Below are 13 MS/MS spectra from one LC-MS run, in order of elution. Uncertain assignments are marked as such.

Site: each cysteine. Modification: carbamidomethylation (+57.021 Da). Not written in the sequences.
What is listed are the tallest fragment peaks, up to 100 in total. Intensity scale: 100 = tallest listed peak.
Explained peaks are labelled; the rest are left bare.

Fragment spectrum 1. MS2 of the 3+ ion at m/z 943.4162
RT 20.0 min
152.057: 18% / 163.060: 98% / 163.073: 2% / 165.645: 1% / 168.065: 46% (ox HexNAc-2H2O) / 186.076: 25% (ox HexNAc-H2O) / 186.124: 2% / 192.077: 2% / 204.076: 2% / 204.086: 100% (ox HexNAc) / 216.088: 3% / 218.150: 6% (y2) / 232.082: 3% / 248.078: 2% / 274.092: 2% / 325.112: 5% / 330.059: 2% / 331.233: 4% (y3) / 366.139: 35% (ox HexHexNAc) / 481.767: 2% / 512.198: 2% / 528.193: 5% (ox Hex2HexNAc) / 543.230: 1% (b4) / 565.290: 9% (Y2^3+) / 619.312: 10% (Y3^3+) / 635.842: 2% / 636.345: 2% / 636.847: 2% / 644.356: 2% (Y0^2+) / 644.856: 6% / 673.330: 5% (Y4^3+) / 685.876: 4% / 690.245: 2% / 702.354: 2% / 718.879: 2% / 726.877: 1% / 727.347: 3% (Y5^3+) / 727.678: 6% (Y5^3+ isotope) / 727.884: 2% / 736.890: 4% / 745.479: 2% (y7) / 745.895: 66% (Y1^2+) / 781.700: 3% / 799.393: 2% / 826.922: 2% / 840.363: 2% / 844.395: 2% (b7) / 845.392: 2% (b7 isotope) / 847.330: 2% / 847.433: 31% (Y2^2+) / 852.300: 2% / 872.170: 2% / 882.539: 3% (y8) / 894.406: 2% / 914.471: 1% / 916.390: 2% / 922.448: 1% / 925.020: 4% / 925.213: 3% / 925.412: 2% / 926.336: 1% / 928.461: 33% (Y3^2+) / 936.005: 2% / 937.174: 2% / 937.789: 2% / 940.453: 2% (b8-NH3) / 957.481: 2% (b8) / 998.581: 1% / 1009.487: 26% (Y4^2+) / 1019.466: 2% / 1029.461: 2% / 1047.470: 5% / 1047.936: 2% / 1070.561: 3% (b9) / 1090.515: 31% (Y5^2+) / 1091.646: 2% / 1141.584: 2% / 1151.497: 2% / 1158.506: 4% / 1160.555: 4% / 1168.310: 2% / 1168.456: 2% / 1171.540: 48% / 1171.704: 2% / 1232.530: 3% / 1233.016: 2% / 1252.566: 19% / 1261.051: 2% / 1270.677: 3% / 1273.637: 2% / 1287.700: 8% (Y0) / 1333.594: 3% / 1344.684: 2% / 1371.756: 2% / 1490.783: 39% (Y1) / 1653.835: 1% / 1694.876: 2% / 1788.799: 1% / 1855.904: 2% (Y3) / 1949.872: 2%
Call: YQNHSTIIIAK plus an N-glycan near 1541 Da; its composition is open
Confidence: 90%
Other candidates: none in contention

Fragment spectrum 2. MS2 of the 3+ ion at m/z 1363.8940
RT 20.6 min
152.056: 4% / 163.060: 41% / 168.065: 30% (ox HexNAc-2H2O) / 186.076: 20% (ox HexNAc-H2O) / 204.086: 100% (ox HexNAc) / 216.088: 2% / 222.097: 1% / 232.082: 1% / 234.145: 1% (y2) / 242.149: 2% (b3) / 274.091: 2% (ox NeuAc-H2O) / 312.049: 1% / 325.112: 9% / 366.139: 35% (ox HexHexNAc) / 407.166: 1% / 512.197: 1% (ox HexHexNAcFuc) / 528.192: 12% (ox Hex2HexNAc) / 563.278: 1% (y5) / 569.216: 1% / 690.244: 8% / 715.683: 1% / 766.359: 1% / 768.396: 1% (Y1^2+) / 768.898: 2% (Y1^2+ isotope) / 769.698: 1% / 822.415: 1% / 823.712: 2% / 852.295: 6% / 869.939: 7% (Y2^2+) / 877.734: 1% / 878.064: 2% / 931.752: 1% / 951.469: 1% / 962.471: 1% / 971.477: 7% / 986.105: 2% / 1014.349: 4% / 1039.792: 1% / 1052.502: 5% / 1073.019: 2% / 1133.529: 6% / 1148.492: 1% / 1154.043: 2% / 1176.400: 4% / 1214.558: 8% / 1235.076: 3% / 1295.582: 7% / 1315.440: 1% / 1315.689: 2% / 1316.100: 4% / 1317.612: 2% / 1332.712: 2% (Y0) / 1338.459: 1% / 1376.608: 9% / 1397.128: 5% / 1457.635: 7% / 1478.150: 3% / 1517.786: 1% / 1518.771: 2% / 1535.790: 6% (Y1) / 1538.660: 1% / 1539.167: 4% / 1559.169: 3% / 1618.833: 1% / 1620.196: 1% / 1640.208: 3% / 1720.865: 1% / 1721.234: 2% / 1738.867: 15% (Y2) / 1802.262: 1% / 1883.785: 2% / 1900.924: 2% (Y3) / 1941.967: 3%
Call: LGAINSTLSNQSK plus an N-glycan near 2757 Da; its composition is open
Confidence: 90%
Other candidates: none in contention

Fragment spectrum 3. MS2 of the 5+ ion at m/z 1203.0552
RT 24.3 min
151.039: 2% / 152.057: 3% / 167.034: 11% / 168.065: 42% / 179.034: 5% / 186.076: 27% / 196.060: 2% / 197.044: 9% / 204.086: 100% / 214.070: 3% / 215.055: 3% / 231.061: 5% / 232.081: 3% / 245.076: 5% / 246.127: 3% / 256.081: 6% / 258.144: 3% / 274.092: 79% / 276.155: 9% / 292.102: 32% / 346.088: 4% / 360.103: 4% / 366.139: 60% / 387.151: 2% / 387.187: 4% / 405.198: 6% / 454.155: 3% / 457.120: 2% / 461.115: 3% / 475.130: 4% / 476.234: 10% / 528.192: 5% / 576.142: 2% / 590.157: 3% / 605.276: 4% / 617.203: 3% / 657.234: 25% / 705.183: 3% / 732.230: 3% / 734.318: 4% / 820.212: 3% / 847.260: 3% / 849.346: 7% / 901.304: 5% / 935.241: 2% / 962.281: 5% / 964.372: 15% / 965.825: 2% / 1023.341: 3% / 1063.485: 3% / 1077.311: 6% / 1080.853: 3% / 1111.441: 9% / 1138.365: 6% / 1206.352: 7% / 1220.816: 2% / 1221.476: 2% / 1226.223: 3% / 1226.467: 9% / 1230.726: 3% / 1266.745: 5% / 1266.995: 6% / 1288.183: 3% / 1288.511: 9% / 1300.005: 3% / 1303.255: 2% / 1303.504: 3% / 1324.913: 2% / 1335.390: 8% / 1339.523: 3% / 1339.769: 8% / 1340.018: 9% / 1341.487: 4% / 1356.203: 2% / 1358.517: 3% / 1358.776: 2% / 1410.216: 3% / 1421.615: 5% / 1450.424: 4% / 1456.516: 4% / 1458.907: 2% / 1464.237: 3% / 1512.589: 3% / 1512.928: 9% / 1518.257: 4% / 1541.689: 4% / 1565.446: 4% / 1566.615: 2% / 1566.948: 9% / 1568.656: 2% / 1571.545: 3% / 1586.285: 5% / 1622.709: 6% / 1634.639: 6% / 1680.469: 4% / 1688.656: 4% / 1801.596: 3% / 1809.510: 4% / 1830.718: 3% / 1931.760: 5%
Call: unknown

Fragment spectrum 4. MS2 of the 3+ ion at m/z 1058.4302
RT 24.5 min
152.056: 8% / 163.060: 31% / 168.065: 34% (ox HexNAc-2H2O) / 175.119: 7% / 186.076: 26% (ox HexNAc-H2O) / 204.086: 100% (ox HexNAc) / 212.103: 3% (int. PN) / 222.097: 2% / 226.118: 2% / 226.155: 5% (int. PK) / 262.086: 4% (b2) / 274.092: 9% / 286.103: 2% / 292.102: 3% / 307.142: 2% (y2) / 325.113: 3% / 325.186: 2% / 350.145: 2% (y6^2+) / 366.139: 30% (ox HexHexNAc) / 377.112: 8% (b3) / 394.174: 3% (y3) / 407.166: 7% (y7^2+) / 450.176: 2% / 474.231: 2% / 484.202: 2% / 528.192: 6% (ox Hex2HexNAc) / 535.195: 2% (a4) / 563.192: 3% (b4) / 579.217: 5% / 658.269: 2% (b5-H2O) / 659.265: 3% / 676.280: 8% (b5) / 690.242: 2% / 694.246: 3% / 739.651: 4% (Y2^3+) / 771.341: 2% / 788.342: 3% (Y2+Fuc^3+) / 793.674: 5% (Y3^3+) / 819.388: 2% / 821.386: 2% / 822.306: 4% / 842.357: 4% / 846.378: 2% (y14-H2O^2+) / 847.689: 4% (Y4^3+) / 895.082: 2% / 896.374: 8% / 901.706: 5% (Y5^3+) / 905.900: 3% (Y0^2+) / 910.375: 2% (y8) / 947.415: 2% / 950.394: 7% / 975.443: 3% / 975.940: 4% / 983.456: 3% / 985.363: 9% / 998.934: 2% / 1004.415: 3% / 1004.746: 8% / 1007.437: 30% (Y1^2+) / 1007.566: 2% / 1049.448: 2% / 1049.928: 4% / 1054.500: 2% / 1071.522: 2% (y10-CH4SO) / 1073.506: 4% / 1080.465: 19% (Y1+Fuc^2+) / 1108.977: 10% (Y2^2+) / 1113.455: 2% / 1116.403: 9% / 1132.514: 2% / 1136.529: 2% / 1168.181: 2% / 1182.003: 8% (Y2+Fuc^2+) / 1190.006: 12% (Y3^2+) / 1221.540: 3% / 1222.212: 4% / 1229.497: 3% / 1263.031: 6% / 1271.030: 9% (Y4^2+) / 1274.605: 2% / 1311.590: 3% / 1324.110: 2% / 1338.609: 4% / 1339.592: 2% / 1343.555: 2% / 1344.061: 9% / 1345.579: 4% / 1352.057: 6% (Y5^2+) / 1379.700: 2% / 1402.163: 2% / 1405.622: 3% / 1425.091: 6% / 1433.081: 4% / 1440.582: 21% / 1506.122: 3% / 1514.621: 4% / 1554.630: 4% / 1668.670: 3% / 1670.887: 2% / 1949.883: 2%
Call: TCDWLPKPNM[Oxidation]SASCK plus an N-glycan near 1362 Da; its composition is open
Confidence: 90%
Other candidates: none in contention

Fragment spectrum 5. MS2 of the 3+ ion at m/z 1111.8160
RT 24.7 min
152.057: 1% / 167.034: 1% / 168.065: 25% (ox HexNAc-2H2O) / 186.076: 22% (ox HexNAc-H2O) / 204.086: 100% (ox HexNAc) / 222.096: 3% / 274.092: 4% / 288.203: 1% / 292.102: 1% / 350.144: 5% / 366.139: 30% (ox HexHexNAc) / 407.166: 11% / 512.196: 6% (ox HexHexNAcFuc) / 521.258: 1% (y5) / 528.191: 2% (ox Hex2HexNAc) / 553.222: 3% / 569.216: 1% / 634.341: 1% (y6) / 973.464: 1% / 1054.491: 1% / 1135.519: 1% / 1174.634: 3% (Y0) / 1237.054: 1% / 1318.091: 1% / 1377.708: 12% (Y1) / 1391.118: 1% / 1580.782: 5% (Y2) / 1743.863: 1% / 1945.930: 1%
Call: IVDVNLTSEGK plus an N-glycan near 2159 Da; its composition is open
Confidence: 90%
Other candidates: none in contention

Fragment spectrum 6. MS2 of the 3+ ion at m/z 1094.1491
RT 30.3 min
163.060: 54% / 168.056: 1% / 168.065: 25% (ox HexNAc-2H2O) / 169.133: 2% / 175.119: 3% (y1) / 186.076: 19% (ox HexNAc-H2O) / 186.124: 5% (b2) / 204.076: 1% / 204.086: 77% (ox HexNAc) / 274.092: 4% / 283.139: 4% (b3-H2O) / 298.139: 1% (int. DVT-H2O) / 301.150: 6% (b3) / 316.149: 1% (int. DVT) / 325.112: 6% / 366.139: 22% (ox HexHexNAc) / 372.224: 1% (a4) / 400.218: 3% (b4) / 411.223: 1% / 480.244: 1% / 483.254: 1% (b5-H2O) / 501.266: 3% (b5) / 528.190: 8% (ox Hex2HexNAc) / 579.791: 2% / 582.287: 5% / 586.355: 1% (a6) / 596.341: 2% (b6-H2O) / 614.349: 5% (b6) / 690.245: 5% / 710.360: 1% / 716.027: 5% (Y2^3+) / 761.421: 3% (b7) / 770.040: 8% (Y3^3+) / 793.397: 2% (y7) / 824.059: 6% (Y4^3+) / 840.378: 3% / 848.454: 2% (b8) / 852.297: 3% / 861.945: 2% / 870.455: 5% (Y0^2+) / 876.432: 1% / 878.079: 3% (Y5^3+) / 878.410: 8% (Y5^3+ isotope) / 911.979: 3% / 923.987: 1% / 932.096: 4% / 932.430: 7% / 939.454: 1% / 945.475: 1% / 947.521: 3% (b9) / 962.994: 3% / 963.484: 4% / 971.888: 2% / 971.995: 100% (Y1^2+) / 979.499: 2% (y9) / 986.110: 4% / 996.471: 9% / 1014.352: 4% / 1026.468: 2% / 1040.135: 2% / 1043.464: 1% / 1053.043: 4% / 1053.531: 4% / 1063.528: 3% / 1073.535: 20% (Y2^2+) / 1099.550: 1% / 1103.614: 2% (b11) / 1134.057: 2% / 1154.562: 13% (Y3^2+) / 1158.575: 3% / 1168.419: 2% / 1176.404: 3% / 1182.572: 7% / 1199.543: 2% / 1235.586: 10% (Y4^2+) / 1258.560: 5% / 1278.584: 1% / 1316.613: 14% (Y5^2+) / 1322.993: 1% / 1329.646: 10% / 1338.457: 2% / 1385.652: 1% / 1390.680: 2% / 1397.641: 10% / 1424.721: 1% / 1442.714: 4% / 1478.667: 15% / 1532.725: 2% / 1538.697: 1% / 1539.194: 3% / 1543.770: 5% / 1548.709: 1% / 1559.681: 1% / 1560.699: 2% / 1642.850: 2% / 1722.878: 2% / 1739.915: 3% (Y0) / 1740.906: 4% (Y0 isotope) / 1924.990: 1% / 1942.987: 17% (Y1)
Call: GKDVTIFSVGVYNAN[Glycan:HexNAc2Hex7]R
Confidence: 90%
Other candidates: none in contention
Modified residues: an N-glycan of composition HexNAc2Hex7 on N15 | Theoretical neutral mass: 3279.4287 Da | Bonds covered: 10 of 15

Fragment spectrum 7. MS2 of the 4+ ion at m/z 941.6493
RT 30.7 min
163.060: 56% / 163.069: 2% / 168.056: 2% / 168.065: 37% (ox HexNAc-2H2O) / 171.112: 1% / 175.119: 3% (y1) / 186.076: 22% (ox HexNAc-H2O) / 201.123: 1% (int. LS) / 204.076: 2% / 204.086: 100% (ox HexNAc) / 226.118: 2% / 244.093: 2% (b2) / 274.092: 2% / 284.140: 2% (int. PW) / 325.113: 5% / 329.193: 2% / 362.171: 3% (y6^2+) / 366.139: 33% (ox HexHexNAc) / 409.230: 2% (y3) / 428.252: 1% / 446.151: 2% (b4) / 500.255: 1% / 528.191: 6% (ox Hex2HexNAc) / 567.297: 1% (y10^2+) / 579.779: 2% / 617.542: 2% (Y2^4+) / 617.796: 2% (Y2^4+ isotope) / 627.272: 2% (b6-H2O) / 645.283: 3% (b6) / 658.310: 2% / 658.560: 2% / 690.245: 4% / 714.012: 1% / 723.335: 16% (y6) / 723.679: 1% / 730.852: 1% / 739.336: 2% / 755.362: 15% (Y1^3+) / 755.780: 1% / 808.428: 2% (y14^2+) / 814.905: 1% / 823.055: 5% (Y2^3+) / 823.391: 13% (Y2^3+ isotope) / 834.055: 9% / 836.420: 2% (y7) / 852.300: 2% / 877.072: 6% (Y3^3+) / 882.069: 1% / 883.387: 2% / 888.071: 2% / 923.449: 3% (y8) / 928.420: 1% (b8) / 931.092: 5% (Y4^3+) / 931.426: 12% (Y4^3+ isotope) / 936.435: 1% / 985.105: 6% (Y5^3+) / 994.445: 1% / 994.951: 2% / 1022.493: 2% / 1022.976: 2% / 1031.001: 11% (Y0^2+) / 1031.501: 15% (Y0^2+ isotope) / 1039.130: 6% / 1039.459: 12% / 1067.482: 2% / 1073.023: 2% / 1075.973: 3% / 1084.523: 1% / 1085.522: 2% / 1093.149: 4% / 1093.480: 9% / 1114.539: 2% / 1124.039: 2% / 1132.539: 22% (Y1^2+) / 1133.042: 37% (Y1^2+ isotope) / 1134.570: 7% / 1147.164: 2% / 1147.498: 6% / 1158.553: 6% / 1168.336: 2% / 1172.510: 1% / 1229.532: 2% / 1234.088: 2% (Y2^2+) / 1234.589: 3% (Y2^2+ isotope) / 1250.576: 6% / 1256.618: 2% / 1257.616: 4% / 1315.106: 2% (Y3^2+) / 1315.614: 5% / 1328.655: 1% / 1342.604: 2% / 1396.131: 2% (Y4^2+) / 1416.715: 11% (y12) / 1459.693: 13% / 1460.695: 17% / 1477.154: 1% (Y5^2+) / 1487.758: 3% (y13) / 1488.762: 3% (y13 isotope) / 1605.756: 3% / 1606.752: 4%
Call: NESDKAPWPLSLPGCPHR, glycosylated (about 1703 Da of glycan, composition uncertain)
Confidence: 90%
Other candidates: none in contention

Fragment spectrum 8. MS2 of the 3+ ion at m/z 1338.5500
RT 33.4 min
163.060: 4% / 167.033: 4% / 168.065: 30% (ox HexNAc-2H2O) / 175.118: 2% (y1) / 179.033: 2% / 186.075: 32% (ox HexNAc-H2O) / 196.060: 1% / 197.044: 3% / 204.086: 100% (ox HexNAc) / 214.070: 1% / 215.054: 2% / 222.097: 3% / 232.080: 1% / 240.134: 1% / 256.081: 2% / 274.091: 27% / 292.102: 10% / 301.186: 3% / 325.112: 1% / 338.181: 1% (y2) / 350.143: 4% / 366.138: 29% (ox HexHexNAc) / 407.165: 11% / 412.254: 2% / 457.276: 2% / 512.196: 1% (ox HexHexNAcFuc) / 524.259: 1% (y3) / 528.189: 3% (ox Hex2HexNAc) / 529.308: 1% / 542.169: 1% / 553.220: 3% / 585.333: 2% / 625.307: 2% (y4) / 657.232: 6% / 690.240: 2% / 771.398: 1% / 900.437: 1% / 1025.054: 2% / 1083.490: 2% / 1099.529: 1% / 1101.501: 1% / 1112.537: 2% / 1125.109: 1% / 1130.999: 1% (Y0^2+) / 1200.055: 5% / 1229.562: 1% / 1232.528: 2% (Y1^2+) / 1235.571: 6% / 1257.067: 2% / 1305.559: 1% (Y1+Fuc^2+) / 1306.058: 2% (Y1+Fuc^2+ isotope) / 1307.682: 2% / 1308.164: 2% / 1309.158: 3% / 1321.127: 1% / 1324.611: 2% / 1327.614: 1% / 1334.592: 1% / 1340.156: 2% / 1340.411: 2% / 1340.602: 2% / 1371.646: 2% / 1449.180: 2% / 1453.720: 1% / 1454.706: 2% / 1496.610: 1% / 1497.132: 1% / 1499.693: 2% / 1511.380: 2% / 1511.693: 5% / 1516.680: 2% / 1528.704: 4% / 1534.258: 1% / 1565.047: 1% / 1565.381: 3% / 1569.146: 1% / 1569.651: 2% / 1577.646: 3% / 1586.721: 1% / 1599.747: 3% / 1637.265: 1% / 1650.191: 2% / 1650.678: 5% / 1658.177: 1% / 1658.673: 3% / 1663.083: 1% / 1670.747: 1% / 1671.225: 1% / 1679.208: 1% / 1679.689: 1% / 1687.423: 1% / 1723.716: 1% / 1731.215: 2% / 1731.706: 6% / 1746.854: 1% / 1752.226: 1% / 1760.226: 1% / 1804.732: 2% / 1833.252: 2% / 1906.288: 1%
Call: LGDCISEDSYPDGNITWYR, glycosylated (about 1753 Da of glycan, composition uncertain)
Confidence: 90%
Other candidates: none in contention

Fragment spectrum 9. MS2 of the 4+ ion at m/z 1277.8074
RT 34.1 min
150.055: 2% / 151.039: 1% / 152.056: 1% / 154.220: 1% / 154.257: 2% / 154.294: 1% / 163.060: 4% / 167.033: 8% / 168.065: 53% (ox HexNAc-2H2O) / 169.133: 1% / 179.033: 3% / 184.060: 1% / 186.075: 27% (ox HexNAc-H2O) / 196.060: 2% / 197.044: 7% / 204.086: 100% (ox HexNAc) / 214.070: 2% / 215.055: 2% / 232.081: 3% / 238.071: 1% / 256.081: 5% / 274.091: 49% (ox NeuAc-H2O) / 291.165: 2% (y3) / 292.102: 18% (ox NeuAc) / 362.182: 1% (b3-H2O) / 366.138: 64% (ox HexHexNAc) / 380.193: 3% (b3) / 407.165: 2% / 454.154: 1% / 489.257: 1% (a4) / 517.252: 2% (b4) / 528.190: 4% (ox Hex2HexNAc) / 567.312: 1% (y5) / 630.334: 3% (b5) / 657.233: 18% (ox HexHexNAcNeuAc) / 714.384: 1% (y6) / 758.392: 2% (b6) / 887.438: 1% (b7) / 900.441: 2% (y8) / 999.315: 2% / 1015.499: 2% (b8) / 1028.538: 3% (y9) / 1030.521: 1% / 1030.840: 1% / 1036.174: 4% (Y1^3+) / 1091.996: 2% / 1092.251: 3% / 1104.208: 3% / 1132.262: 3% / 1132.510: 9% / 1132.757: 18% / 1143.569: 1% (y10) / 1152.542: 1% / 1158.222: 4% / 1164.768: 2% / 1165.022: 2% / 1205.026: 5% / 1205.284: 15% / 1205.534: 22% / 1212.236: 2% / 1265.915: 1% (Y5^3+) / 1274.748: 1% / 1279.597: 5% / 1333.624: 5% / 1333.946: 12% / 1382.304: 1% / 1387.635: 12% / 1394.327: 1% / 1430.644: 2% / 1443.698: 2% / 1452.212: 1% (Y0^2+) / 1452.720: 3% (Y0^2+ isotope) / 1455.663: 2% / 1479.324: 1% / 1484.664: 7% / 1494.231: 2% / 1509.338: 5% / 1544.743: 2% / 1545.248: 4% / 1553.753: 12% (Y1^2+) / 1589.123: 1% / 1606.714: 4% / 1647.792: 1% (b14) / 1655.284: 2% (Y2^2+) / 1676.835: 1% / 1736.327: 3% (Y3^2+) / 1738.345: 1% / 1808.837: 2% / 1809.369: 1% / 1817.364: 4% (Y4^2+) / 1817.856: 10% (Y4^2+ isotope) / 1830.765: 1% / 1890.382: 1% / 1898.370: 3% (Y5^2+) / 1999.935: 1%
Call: ELHHLQEQN[Glycan:HexNAc4Hex5NeuAc2]VSNAFLDKGEFYIGSK
Confidence: 90%
Other candidates: none in contention
Modified residues: an N-glycan of composition HexNAc4Hex5NeuAc2 on N9 | Theoretical neutral mass: 5107.1974 Da | Bonds covered: 13 of 24

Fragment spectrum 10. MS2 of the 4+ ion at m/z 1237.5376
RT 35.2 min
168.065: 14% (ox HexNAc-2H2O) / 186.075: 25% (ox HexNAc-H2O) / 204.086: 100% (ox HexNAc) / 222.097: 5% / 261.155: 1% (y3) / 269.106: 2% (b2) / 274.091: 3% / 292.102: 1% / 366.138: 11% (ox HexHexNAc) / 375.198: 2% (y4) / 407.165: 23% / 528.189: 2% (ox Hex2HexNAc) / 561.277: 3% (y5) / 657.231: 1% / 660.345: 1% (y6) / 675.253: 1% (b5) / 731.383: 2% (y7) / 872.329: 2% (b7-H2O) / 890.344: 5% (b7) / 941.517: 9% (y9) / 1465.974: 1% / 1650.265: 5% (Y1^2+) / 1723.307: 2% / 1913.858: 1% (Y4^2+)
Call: MHYDQSQPPYYNVTAM[Oxidation]NVPIAVWNGGK plus an N-glycan near 1851 Da; its composition is open
Confidence: 90%
Other candidates: none in contention

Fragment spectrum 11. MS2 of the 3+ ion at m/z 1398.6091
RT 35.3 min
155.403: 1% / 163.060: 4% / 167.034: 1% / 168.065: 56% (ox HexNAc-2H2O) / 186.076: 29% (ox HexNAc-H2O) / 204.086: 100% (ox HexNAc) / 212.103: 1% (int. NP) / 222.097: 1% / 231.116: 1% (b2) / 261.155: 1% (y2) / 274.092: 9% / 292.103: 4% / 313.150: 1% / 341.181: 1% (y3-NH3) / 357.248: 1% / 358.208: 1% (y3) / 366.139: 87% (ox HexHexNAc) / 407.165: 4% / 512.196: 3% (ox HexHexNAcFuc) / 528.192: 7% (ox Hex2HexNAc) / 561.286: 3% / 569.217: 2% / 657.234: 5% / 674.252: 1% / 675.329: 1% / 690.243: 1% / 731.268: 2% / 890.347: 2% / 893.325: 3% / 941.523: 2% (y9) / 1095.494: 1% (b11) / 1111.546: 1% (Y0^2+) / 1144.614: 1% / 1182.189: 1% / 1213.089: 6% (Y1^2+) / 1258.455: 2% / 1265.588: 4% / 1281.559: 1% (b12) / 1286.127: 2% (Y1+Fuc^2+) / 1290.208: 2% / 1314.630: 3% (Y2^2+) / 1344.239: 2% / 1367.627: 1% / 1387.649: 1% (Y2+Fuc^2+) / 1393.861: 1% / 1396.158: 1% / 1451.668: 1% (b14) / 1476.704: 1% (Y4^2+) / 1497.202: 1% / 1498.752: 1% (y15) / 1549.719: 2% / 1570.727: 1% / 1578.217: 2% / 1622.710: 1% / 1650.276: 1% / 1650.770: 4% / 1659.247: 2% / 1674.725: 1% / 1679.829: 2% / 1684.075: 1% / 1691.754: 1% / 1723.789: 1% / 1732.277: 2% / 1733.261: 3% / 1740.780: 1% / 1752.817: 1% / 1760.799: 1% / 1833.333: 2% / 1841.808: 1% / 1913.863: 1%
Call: VMYTTQGGGEAWGISVLNPNK plus an N-glycan near 1972 Da; its composition is open
Confidence: 90%
Other candidates: none in contention

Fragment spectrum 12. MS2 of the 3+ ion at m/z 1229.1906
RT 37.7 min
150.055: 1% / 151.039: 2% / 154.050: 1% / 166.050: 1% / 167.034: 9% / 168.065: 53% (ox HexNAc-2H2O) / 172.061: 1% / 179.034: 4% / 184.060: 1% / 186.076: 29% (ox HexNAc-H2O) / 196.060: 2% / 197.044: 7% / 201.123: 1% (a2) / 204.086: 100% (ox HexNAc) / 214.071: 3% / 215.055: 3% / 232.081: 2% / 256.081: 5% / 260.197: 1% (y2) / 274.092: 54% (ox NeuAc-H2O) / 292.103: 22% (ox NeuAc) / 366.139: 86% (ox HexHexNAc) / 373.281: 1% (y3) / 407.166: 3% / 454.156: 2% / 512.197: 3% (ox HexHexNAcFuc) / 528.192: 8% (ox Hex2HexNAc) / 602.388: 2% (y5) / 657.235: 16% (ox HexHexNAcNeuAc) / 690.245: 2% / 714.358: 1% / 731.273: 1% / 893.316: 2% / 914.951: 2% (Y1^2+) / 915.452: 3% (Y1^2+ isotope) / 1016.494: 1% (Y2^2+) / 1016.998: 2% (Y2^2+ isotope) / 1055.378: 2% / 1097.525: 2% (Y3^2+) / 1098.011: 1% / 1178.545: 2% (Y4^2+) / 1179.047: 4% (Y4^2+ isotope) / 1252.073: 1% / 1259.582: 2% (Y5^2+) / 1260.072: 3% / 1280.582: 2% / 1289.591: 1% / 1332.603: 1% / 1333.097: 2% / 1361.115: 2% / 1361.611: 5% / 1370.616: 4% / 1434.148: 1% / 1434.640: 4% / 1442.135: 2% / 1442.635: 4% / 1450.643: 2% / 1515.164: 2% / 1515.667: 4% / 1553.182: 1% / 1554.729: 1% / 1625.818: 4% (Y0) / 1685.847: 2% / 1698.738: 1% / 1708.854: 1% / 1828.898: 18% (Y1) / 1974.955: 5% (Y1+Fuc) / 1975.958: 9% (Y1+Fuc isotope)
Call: DLSTFSQN[Glycan:HexNAc4Hex5Fuc1NeuAc1]MTQIIK
Confidence: 90%
Other candidates: none in contention
Modified residues: an N-glycan of composition HexNAc4Hex5Fuc1NeuAc1 on N8 | Theoretical neutral mass: 3684.5480 Da | Bonds covered: 3 of 13

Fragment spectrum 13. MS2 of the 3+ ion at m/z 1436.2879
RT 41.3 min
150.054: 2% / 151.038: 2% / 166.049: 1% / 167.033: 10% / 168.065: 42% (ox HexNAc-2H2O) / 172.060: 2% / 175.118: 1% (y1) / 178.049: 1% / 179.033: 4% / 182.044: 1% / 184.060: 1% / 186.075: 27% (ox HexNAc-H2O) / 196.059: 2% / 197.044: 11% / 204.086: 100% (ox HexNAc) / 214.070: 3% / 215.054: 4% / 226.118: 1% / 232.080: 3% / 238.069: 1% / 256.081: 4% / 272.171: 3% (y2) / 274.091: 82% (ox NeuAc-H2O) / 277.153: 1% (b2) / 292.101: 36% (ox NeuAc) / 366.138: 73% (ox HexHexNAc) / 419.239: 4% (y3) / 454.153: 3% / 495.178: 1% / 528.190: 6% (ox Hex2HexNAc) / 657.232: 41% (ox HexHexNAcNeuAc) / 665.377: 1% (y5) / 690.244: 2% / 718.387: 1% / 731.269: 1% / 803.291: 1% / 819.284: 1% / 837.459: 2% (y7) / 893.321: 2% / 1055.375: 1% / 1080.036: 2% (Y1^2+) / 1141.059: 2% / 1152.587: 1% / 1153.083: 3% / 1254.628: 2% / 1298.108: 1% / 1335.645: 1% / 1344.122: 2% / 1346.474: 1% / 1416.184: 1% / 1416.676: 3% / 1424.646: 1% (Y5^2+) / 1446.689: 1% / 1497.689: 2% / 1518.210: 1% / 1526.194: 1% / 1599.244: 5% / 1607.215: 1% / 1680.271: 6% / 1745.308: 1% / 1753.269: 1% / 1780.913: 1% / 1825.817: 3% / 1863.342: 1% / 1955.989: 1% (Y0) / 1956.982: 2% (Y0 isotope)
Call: IYVLDGTQNDTAFVFPR carrying about 2351 Da of N-glycan of unsettled composition
Confidence: 90%
Other candidates: none in contention

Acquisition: Proteins digested either in solution (ISD) or by protein aggregation capture (PAC); optional plasma pretreatments coded SMSC and RPR; LC-MS/MS proteomics. Digestion of the proteins employed trypsin. Fragmentation type: HCD.